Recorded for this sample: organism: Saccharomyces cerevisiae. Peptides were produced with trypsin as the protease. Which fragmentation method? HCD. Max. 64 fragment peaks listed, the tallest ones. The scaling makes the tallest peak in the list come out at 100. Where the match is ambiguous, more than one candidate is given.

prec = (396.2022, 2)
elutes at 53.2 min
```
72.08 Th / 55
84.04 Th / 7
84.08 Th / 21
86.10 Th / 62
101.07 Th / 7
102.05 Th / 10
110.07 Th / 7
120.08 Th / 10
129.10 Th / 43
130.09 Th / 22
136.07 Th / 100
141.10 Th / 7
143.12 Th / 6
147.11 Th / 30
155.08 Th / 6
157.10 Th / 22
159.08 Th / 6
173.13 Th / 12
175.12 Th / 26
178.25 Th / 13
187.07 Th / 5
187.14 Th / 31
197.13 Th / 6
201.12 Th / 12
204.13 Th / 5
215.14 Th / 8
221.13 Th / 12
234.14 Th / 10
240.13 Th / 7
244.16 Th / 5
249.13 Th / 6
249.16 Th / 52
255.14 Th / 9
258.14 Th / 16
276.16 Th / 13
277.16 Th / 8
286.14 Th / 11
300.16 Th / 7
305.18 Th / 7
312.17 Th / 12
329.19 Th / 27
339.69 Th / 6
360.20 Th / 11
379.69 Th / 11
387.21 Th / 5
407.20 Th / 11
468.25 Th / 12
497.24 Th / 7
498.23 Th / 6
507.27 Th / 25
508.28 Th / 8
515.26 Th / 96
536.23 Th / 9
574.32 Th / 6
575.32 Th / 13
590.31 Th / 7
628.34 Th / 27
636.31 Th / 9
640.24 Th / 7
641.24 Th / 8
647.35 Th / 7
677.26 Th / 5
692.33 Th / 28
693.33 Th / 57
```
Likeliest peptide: VGVEMEK
Confidence in the match: near certain, 99%
PTMs: none | Intensity explained: 27% | Bond coverage: 6 of 6 | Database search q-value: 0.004 | Precursor neutral mass: 790.390 Da
Ions assigned: imm(V) 72.08; a2 129.10; y1 147.11; y6 692.33; b2 157.10; y1-NH3 130.09; imm(K-NH3) 84.08; y2-H2O 258.14; y2 276.16; internal GVE 286.14; y3 407.20; imm(E) 102.05; y4 536.23; imm(E-H2O) 84.04; b5-H2O 498.23